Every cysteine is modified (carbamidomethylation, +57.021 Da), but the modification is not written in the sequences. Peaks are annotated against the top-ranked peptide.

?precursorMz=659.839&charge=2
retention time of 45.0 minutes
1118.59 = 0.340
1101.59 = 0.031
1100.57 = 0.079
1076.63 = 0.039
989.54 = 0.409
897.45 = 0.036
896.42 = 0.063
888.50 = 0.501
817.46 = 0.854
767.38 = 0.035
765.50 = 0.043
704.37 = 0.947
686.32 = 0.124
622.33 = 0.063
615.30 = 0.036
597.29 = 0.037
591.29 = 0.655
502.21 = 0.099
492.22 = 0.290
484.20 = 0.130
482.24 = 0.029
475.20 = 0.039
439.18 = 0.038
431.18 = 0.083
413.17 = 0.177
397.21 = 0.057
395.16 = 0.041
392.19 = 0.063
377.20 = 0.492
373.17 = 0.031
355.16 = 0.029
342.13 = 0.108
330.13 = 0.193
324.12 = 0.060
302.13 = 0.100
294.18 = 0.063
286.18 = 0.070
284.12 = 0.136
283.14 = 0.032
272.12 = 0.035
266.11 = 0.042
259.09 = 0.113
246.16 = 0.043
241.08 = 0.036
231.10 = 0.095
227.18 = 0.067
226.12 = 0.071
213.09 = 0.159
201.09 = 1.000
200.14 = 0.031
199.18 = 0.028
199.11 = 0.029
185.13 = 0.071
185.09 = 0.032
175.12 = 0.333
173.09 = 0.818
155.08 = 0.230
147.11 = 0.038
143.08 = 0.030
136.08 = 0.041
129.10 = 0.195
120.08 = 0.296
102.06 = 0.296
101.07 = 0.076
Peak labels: 102.06 -> Imm-E, 173.09 -> a2, 175.12 -> y1, 185.13 -> internal AL, 199.18 -> internal LL-CO, 201.09 -> b2, 213.09 -> internal ET-H2O, 227.18 -> internal LL, 231.10 -> internal ET, 241.08 -> internal EE-H2O, 246.16 -> y2, 259.09 -> internal EE, 286.18 -> internal TAL, 302.13 -> a3, 330.13 -> b3, 377.20 -> y3, 413.17 -> b4-H2O, 431.18 -> b4, 475.20 -> y4-NH3, 484.20 -> b5-H2O, 492.22 -> y4, 502.21 -> b5, 591.29 -> y5, 597.29 -> b6-H2O, 615.30 -> b6, 704.37 -> y6, 817.46 -> y7, 888.50 -> y8, 989.54 -> y9, 1100.57 -> y10-H2O, 1118.59 -> y10
Top candidate: AEETALLVDMAR
P(correct): 99%
Close rivals: none
Molecular formula: C55H95N15O20S
Bonds covered: 10 of 11
Precursor neutral mass: 1317.663 Da
Cleavage: one end was not made by the enzyme

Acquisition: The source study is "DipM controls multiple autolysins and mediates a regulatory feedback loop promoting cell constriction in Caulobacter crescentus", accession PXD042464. Sample species: Caulobacter vibrioides. Experimental condition: strain: NA1000 derivative; material: cells; extract: anti-FLAG co-immunoprecipitation after formaldehyde crosslinking. Enzyme used for proteolysis: trypsin. The spectra come from Q Exactive Plus, and fragmentation was by HCD.